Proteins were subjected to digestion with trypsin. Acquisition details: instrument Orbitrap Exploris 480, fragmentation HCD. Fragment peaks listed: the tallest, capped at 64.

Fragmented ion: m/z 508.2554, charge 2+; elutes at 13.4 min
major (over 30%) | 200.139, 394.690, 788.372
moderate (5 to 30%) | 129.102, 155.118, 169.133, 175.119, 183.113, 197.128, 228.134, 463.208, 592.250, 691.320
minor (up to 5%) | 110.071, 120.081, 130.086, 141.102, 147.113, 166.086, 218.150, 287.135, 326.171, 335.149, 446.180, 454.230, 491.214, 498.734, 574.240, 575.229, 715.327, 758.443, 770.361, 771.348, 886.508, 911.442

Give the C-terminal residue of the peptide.
R, that is, arginine.

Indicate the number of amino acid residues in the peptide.
9 residues in total.

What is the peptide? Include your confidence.
NIPVEQGCR - 99%

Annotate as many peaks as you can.
169.13 is internal-PV-CO | 175.12 is y1 | 197.13 is internal-PV | 200.14 is a2 | 228.13 is b2 | 326.17 is internal-PVE | 335.15 is y3 | 394.69 is y7 2+ | 446.18 is y4-NH3 | 454.23 is internal-PVEQ | 463.21 is y4 | 574.24 is y5-H2O | 575.23 is y5-NH3 | 592.25 is y5 | 691.32 is y6 | 770.36 is y7-H2O | 771.35 is y7-NH3 | 788.37 is y7

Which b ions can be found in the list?
b2.

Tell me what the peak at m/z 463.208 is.
Ion: y4. m/z: 463.208. Corresponds to the last 4 residues (QGCR), charge 1+.